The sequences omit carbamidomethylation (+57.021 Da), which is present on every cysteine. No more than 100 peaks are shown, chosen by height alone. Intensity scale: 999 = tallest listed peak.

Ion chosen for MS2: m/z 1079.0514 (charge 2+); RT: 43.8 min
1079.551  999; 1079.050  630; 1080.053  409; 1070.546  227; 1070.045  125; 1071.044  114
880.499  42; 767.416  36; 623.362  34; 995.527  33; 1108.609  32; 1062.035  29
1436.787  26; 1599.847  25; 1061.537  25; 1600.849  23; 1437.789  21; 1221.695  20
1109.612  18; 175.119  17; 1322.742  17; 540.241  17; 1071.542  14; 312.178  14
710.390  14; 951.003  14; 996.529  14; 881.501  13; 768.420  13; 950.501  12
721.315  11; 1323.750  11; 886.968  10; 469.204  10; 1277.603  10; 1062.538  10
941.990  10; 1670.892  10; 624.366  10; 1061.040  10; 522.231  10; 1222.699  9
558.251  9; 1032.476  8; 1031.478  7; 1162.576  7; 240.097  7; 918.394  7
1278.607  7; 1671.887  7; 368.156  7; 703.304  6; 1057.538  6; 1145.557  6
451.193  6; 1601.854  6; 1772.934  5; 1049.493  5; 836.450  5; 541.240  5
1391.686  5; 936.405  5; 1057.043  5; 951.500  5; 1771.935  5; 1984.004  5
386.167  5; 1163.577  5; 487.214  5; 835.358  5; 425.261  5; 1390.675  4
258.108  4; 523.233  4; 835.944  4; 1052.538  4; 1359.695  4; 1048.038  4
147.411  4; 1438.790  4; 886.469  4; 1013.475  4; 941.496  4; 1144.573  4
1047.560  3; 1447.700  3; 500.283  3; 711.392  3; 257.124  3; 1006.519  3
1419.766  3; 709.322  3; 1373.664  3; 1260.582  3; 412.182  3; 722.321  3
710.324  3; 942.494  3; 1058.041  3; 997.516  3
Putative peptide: EQQTAYNTLLDLGSPTLHR
Estimated confidence: 99%
Formula: C93H149N27O32
Theoretical neutral mass: 2156.0862 Da
Precursor neutral mass: 2156.088 Da
Explained peaks: 175.119 = y1; 312.178 = y2; 425.261 = y3; 623.362 = y5; 710.390 = y6; 767.416 = y7; 880.499 = y8; 995.527 = y9; 1108.609 = y10; 1221.695 = y11; 1322.742 = y12; 1436.787 = y13; 1599.847 = y14; 1670.892 = y15; 835.944 = y15^2; 1771.935 = y16; 886.469 = y16^2; 950.501 = y17^2; 258.108 = b2; 386.167 = b3; 487.214 = b4; 558.251 = b5; 721.315 = b6; 835.358 = b7; 936.405 = b8; 1049.493 = b9; 1162.576 = b10; 1277.603 = b11; 1390.675 = b12; 1447.700 = b13; 1419.766 = y13-NH3; 941.496 = y17-H2O^2; 941.990 = y17-NH3^2; 240.097 = b2-H2O; 368.156 = b3-H2O; 469.204 = b4-H2O; 540.241 = b5-H2O; 703.304 = b6-H2O; 918.394 = b8-H2O; 1031.478 = b9-H2O; 1144.573 = b10-H2O; 1145.557 = b10-NH3; 1260.582 = b11-NH3; 1373.664 = b12-NH3; 1070.045 = prec-H2O^2; 1070.546 = prec-NH3^2; 1079.050 = prec^2; 257.124 = int QQ; 541.240 = b5-H2O iso1; 624.366 = y5 iso1; 711.392 = y6 iso1; 722.321 = b6 iso1; 768.420 = y7 iso1; 836.450 = y15^2 iso1; 881.501 = y8 iso1; 942.494 = y17-NH3^2 iso1; 951.003 = y17^2 iso1; 951.500 = y17^2 iso2; 996.529 = y9 iso1; 1032.476 = b9-H2O iso1; 1071.044 = prec-NH3^2 iso1; 1071.542 = prec-NH3^2 iso2; 1079.551 = prec^2 iso1; 1080.053 = prec^2 iso2; 1109.612 = y10 iso1; 1163.577 = b10 iso1; 1222.699 = y11 iso1; 1278.607 = b11 iso1; 1323.750 = y12 iso1; 1391.686 = b12 iso1; 1437.789 = y13 iso1; 1438.790 = y13 iso2; 1600.849 = y14 iso1; 1601.854 = y14 iso2; 1671.887 = y15 iso1; 1772.934 = y16 iso1

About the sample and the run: Sample conditions: run type: standard. MS/MS fragmentation: HCD. The peptides are synthetic standards.